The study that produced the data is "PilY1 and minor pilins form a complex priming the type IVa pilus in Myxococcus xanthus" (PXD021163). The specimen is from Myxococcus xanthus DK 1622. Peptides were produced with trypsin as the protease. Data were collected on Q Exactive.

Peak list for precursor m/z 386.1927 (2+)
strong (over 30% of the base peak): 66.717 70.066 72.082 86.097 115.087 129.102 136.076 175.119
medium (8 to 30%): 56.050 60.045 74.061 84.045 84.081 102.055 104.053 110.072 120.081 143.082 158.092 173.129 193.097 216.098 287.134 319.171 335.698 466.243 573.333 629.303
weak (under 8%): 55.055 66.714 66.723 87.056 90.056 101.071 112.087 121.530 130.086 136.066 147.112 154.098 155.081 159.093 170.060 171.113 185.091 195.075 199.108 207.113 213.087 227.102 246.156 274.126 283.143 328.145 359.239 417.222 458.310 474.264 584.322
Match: AAYFSGR, probable, 95%
Mods: none
Elemental formula: C35H50N10O10
Monoisotopic mass: 770.3711 Da
Mass error: -0.4 ppm
Matched intensity: 28%
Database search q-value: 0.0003
Residues the ladder does not order: S5-G6
Fragment ions:
136.076 → Y immonium
175.119 → y1
115.087 → a2
466.243 → y4
629.303 → y5
60.045 → S immonium
319.171 → y3
120.081 → F immonium
143.082 → b2
158.092 → y1-NH3
112.087 → R-NH3 immonium